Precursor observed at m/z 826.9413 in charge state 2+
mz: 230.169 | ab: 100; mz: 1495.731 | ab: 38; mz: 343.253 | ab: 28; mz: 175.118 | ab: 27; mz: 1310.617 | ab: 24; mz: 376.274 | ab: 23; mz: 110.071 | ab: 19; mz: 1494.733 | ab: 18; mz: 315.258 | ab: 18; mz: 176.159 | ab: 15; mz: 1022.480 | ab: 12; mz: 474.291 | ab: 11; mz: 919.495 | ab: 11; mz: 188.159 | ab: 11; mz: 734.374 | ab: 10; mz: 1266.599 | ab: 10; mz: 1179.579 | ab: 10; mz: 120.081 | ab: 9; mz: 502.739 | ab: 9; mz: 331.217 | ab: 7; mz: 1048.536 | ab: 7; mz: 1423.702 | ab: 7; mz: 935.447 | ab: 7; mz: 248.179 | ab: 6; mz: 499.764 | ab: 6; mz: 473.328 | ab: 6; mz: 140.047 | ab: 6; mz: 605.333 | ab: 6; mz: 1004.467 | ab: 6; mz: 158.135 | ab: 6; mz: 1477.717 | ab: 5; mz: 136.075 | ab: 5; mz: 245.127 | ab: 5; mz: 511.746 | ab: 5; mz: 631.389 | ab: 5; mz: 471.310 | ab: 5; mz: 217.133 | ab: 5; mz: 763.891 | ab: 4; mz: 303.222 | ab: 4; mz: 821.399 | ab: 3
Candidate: [+229.1629]-IMMESNSPFIVR
Match confidence: 0.99
PTMs: a TMT 6/10/11-plex tag on the N-terminus | Elemental formula: C70[13C]4H122N17[15N]O20S2 | Calculated mass: 1651.8629 Da | Share of listed intensity explained: 58% | Backbone bonds with an ion: 9 of 11 | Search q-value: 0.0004 | Protein's organism: Nematostella vectensis | Observed mass: 1651.868 Da | Order not shown by the fragments: P8-F9, I10-V11
Assignments: 120.081: Imm-F; 175.118: y1; 230.169: tag ion; 315.258: a1; 343.253: b1; 474.291: b2; 605.333: b3; 631.389: y5; 734.374: b4; 821.399: b5; 919.495: y8; 935.447: b6; 1004.467: b7-H2O; 1022.480: b7; 1048.536: y9; 1179.579: y10; 1266.599: b9; 1310.617: y11

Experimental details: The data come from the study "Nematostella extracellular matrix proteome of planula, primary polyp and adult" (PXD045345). The material is from Nematostella vectensis. Sample conditions: material: decellularized mesoglea (extracellular matrix). The sample was digested using trypsin. Note that the instrument was Q Exactive.